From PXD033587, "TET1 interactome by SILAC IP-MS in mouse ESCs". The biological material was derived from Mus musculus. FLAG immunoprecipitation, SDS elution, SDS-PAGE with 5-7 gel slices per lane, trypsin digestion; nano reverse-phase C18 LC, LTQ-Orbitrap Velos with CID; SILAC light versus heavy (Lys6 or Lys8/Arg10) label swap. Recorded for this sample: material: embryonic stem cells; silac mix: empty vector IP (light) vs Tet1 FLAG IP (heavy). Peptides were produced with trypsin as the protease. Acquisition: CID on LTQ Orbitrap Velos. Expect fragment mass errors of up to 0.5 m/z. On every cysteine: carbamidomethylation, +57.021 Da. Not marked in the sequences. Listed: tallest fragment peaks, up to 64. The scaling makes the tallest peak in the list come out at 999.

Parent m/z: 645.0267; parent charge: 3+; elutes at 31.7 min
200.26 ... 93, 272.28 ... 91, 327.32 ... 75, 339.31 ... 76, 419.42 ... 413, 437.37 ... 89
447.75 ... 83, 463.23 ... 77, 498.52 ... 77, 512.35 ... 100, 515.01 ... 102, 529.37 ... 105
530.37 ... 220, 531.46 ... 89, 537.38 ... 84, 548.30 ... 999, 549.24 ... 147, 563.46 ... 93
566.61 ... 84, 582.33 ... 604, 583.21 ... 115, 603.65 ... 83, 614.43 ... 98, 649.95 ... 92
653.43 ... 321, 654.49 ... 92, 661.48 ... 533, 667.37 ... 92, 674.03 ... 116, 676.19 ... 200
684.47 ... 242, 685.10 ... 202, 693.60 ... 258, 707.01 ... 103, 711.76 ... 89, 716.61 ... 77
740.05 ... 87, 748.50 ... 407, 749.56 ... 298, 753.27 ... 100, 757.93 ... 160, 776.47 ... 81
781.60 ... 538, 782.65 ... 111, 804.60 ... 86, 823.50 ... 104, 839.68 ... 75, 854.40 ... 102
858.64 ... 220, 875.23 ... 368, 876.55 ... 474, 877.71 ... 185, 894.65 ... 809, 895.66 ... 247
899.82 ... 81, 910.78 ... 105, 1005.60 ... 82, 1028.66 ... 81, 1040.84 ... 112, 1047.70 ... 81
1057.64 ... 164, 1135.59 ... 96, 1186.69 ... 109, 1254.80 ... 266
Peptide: LLQQVAQIYQSIEFSR(+10.01)
Confidence: 0.99
Calculated monoisotopic mass: 1932.0344 Da | Backbone bonds with an ion: 13 of 15 | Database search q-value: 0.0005 | Measured neutral mass: 1932.058 Da | Order not fixed by the main ion series: Q3-V5
What each peak is:
y2: 272.28
a3: 327.32
y3: 419.42
b8²⁺: 447.75
b9²⁺: 529.37
y4-H2O: 530.37
y4-H2O isotope: 531.46
y4: 548.30
y4 isotope: 549.24
b5: 582.33
b5 isotope: 583.21
b6: 653.43
b6 isotope: 654.49
y5: 661.48
b12-H2O²⁺: 684.47
b12²⁺: 693.60
y6: 748.50
b13²⁺: 757.93
b7: 781.60
b7 isotope: 782.65
y14²⁺: 854.40
b15²⁺: 875.23
y7: 876.55
y7 isotope: 877.71
b8: 894.65
b8 isotope: 895.66
y15²⁺: 910.78
b9: 1057.64
b11-H2O: 1254.80